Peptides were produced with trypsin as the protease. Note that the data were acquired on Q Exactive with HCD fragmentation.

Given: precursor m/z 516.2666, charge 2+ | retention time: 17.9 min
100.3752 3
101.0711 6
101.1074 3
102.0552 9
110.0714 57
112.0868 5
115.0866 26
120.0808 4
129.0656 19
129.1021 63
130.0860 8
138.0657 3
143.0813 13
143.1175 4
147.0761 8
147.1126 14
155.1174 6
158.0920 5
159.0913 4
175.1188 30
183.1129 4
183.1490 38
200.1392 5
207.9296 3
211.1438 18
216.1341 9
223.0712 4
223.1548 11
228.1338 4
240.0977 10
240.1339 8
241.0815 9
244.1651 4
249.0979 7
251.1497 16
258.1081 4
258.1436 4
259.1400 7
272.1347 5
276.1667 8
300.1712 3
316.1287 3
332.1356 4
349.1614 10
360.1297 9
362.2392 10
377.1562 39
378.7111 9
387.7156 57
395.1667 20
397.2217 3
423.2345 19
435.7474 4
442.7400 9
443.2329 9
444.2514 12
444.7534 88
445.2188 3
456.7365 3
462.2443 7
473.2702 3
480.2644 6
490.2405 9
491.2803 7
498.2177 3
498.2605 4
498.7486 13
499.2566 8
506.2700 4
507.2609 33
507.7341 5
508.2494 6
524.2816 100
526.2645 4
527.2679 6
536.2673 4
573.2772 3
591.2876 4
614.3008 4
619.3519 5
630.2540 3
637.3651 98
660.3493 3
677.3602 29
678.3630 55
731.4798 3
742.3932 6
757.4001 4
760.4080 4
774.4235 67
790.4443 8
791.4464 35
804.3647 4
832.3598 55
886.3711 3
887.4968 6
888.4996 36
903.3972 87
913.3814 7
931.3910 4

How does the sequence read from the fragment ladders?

Precursor at m/z 516.2666 and 2+, hence neutral mass 1030.519 Da.

The y-ion series, read from the C-terminus, with a start of 19.018 (water plus a proton):
y1 175.1188: +156.1010 = R
y2 276.1667: +101.0479 = T
y3 423.2345: +147.0678 = F
y4 524.2816: +101.0471 = T
y5 637.3651: +113.0835 = L/I
y6 774.4235: +137.0584 = H
Spacing between the final y ion and MH+: 257.10 = possibly A + W, or C(+57.02) + P, or E + Q

Reading the b ions from the N-terminus, with a proton (1.007) as the start:
b2 258.1081: +257.1008 = possibly A + W, or C(+57.02) + P, or E + Q
b3 395.1667: +137.0586 = H
b4 508.2494: +113.0827 = L/I

What the steps support is [257.1008 Da]HLTFTR; they leave the rest open. L = Leu or Ile.

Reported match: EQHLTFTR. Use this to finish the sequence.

EQ accounts for the 257.1008 gap (calc. 257.101).
Its calculated mass is 1030.520 Da, and the precursor gives 1030.519.

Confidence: 99%
Ion assignments:
101.0711 → imm. Q
102.0552 → a1
110.0714 → imm. H
112.0868 → imm. R-NH3
120.0808 → imm. F
158.0920 → y1-NH3
175.1188 → y1
223.1548 → internal HL-CO
240.0977 → b2-H2O
241.0815 → b2-NH3
251.1497 → internal HL
258.1081 → b2
259.1400 → y2-NH3
276.1667 → y2
377.1562 → b3-H2O
378.7111 → y6-H2O++
387.7156 → y6++
395.1667 → b3
423.2345 → y3
442.7400 → y7-H2O++
443.2329 → y7-NH3++
490.2405 → b4-H2O
506.2700 → y4-H2O
507.2609 → parent-H2O++
508.2494 → b4
524.2816 → y4
591.2876 → b5-H2O
619.3519 → y5-H2O
637.3651 → y5
757.4001 → y6-NH3
774.4235 → y6